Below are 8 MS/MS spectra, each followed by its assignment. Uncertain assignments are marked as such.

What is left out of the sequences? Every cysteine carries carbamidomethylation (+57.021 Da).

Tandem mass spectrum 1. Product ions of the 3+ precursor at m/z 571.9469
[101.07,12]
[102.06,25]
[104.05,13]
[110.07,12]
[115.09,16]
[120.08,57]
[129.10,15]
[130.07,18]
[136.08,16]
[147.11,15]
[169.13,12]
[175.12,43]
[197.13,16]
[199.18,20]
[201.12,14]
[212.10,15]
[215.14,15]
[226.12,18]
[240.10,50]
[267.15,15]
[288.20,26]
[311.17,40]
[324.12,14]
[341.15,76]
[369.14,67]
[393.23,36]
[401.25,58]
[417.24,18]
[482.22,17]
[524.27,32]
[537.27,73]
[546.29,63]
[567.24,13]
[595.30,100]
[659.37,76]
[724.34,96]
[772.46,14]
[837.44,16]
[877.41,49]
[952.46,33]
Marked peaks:
101.07  Q immonium
102.06  E immonium
104.05  M immonium
120.08  F immonium
169.13  a2+
175.12  y1+
197.13  b2+
212.10  internal-NP
226.12  internal-PQ
311.17  b3+
341.15  internal-NPE
393.23  y3+
524.27  y4+
537.27  b5+
567.24  internal-PEPQD
595.30  y5+
724.34  y6+
837.44  y7+
877.41  b8+
952.46  y8+
Best match: PVNPEPQDLEAMFAR
Chance of being right: 99%
Calculated monoisotopic mass: 1712.8192 Da; Protein: Flagellar radial spoke component, putative (Tb11.02.2060, Q385W9); Protein positions: 2-16; Measured neutral mass: 1712.819 Da; Order taken from the database: P1-V2, P4-E5, P6-Q7, F13-A14

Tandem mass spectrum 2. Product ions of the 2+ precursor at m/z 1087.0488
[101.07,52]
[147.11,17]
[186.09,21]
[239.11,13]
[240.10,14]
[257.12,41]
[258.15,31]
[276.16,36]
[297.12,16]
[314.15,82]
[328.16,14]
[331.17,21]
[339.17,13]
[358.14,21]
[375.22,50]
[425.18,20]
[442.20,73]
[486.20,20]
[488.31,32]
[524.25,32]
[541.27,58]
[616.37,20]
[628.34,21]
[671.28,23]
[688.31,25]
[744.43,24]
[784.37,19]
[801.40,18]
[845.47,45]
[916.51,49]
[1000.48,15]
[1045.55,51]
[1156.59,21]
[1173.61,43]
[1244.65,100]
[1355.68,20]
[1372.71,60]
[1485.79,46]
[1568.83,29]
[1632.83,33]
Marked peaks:
101.07  Q immonium
147.11  y1+
186.09  b2+
257.12  internal-QQ
258.15  y2-H2O+
276.16  y2+
297.12  b3-NH3+
314.15  b3+
328.16  internal-AQQ
375.22  y3+
425.18  b4-NH3+
442.20  b4+
488.31  y4+
524.25  b5-NH3+
541.27  b5+
671.28  b6-NH3+
688.31  b6+
744.43  y6+
784.37  b7-NH3+
801.40  b7+
845.47  y7+
916.51  y8+
1000.48  b9+
1045.55  y9+
1156.59  y10-NH3+
1173.61  y10+
1244.65  y11+
1355.68  y12-NH3+
1372.71  y12+
1485.79  y13+
1568.83  y14-CH4SO+
1632.83  y14+
Best match: NAQQVM(+15.99)LQAQEATQQLVEK
Chance of being right: 99%
Calculated monoisotopic mass: 2172.0845 Da; Protein: Kinesin-like protein (Tb10.61.1750, Q388B7); Protein positions: 295-313; Measured neutral mass: 2172.083 Da; Order taken from the database: N1-A2

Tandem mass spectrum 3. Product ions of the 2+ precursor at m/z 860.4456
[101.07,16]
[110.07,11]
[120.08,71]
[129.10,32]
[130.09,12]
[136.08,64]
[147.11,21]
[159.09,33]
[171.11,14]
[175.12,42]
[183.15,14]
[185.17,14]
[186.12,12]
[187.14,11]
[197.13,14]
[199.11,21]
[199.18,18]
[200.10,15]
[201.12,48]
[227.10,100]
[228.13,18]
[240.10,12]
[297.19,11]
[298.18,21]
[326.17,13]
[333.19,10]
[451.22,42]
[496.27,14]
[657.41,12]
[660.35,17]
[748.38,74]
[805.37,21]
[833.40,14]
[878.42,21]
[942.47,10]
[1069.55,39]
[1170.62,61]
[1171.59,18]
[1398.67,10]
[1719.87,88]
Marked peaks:
101.07  Q immonium
120.08  F immonium
129.10  y1-H2O+
130.09  y1-NH3+
147.11  y1+
197.13  a2+
326.17  internal-PEV
451.22  b4+
748.38  y12++
1069.55  y8+
1170.62  y9+
1719.87  parent+
Best match: (-17.03)-QLPEVTFNFNRPFK
Chance of being right: 90%
Calculated monoisotopic mass: 1718.8780 Da; Protein: Lysine--tRNA ligase (Tb08.29O9.340, Q580G3); Protein positions: 368-381; Measured neutral mass: 1718.877 Da; Order taken from the database: Q1-L2, P3-E4, F7-F13

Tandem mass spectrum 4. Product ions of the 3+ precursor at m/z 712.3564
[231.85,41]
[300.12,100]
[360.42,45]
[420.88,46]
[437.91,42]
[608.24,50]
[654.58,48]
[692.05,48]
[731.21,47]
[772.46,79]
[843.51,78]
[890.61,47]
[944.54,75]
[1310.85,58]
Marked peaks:
300.12  b3-H2O+
772.46  y7+
843.51  y8+
944.54  y9+
Best match: DTTVCEVGDTLTAEAAQLLK
Chance of being right: 60%
Measured neutral mass: 2134.047 Da

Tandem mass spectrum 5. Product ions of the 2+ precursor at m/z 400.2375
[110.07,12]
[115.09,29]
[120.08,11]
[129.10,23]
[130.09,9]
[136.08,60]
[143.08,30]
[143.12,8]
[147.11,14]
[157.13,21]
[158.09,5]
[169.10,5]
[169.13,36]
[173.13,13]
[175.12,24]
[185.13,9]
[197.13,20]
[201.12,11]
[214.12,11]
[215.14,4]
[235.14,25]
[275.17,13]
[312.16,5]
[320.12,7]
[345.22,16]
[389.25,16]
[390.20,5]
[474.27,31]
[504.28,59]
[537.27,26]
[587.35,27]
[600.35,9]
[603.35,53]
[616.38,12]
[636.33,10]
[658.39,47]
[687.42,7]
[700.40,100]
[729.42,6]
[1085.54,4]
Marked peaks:
158.09  y1-NH3+
169.13  a2+
175.12  y1+
197.13  b2+
312.16  internal-PVD
389.25  y3+
504.28  y4+
603.35  y5+
700.40  y6+
Best match: VPVDLTR
Chance of being right: 99%
Calculated monoisotopic mass: 798.4600 Da; Protein: C3H1-type domain-containing protein (Tb09.211.1130, Q38E42); Protein positions: 268-274; Measured neutral mass: 798.460 Da; Order taken from the database: L5-T6

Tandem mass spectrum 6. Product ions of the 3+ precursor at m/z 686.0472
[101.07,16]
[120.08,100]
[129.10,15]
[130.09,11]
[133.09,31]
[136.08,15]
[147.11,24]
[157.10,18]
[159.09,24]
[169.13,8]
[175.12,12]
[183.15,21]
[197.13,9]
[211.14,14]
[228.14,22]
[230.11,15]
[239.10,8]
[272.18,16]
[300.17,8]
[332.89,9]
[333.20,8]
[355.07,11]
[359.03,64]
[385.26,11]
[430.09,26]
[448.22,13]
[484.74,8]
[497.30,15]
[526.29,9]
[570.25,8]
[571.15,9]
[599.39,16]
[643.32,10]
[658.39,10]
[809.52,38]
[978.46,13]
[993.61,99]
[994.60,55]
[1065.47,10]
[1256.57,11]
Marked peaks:
101.07  Q immonium
120.08  F immonium
175.12  y1+
385.26  y3+
448.22  b4+
497.30  y9++
599.39  y5+
809.52  y7+
993.61  y9+
Best match: FTQAPGNSFIPSPLTIPLR
Chance of being right: 90%
Calculated monoisotopic mass: 2055.1153 Da; Protein: BTB domain-containing protein (Tb09.160.0600, Q38FX9); Protein positions: 204-222; Measured neutral mass: 2055.120 Da; Order taken from the database: F1-A4, P5-I10, P11-S12, P13-L14, T15-I16, P17-L18

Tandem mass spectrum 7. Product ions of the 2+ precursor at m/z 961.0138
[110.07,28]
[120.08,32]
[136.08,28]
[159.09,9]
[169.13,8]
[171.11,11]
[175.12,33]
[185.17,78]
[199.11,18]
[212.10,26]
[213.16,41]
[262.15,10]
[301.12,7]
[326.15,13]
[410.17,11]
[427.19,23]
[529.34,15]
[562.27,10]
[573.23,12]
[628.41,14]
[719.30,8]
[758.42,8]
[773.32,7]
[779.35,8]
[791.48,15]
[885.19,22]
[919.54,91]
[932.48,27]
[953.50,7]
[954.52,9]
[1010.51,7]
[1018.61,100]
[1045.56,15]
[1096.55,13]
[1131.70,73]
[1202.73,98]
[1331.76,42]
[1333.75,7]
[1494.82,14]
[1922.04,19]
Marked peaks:
136.08  Y immonium
171.11  a2+
175.12  y1+
185.17  internal-LV-CO
199.11  b2+
212.10  internal-PN
213.16  internal-LV
326.15  internal-PNN
410.17  b4-NH3+
427.19  b4+
529.34  y4+
573.23  b5-NH3+
628.41  y5+
719.30  b6+
773.32  b7-NH3+
791.48  y6+
919.54  y7+
1018.61  y8+
1131.70  y9+
1202.73  y10+
1331.76  y11+
1494.82  y12+
Best match: TPNNYEALVQYVQLLR
Chance of being right: 99%
Calculated monoisotopic mass: 1920.0105 Da; Protein: Uncharacterized protein (Tb09.160.5670, Q38EI1); Protein positions: 988-1003; Measured neutral mass: 1920.013 Da; Order taken from the database: T1-P2, Q13-L15

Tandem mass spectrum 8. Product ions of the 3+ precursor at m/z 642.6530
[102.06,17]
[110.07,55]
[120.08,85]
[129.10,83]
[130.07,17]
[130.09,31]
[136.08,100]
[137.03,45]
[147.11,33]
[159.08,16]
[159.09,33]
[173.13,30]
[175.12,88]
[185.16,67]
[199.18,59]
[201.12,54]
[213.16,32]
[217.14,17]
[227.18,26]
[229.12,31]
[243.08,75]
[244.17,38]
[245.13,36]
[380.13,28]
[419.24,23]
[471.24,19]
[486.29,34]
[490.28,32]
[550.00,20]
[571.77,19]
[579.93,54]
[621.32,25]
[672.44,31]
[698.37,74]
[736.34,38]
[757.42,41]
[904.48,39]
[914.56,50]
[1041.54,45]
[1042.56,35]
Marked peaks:
102.06  E immonium
110.07  H immonium
175.12  y1+
185.16  a2+
213.16  b2+
419.24  y3+
490.28  y4+
621.32  y5+
736.34  y6+
Best match: VLSLHEPIDDADMAMLR
Chance of being right: 90%
Calculated monoisotopic mass: 1924.9387 Da; Protein: Leucine-rich repeat protein (LRRP) (Tb11.01.8640, Q380Z8); Protein positions: 542-558; Measured neutral mass: 1924.937 Da; Order taken from the database: V1-L2, S3-A11, M15-L16

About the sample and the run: The origin of the sample is Trypanosoma brucei. BioID streptavidin enrichment; short SDS-PAGE single band, reduction, alkylation, in-gel trypsin digest; nanoLC C18 108 min gradient on Q Exactive, positive mode, top-12 data-dependent HCD. Protease: trypsin. Data acquired on Q Exactive. Where isotope peaks gave a fragment's charge, it was converted to its singly charged m/z.